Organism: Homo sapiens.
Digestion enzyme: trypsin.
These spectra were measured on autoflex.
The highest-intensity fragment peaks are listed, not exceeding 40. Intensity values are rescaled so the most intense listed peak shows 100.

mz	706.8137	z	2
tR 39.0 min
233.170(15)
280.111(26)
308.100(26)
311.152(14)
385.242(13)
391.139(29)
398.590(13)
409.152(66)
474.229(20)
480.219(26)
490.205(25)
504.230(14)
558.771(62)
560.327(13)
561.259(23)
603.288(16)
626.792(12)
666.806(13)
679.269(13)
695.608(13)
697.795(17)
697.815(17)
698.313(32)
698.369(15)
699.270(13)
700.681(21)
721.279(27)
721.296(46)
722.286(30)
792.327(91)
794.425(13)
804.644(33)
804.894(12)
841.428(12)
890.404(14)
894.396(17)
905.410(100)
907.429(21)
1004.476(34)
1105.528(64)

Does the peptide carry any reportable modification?
Yes. Present: carbamidomethylation on C1 and carbamidomethylation on C7.

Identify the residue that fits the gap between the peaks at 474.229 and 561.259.
Gap 87.030: serine (S), residue mass 87.032.

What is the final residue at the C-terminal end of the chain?
R (arginine).

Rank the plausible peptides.
C[Carbamidomethyl]FTVLAC[Carbamidomethyl]SSPDR
Confidence in the match: secure, 99%

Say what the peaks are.
ion	m/z
a2	280.11
b2	308.10
internal-TVLA	385.24
b3-H2O	391.14
b3	409.15
y4	474.23
b4-H2O	490.21
y5	561.26
b5-H2O	603.29
y11++	626.79
p-H2O++	697.82
y6	721.30
y7	792.33
y8	905.41
y9	1004.48
y10	1105.53

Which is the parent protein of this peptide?
Maestro heat-like repeat-containing protein family member 1 (MROH1, Q8NDA8), residues 338 to 349.